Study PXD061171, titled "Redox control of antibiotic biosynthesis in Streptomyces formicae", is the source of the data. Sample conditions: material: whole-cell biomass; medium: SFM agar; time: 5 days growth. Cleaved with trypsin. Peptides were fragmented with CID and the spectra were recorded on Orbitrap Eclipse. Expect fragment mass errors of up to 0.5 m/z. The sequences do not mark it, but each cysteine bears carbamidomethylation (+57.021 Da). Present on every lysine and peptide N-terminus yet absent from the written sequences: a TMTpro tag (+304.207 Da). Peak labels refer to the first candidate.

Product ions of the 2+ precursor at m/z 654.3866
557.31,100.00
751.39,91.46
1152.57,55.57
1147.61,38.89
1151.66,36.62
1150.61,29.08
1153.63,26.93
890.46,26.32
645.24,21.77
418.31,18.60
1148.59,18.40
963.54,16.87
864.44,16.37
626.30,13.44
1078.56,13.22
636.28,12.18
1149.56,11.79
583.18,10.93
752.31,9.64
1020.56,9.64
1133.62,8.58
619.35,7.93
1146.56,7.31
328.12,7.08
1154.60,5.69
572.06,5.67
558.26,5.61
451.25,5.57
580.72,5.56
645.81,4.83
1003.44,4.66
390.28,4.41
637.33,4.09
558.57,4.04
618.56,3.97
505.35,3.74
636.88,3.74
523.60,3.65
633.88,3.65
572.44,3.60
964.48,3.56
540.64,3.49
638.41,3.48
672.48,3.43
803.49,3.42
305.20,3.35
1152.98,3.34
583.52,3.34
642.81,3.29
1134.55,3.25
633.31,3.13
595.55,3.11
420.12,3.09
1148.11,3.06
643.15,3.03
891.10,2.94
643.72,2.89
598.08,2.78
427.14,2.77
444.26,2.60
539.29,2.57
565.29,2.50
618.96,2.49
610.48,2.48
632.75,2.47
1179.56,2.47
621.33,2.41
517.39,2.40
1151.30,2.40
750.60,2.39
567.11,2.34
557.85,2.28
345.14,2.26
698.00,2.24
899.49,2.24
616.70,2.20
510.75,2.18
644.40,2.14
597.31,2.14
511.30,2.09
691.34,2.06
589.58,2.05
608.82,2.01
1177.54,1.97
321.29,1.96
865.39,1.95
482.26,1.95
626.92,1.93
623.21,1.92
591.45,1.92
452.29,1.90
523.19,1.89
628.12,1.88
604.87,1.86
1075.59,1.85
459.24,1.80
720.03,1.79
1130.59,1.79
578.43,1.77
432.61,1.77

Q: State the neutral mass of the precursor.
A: 1306.759 Da. Working: subtract the proton mass 1.00728 from the m/z, then multiply by 2.

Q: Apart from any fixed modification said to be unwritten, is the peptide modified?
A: No modifications to list.

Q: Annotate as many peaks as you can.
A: 345.14 y(3), 390.28 a(1), 418.31 b(1), 444.26 y(4), 505.35 b(2), 557.31 y(5), 636.28 b(3), 645.24 precursor-H2O²⁺, 672.48 y(6), 751.39 b(4), 752.31 b(4)+i, 803.49 y(7), 864.44 b(5), 865.39 b(5)+i, 890.46 y(8), 963.54 b(6), 964.48 b(6)+i, 1020.56 b(7), 1133.62 b(8), 1134.55 b(8)+i

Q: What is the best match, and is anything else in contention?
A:
  LSMDIVGLR [high]

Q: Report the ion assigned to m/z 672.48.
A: m/z 672.48 represents y(6), namely the last 6 residues (DIVGLR), charge 1+.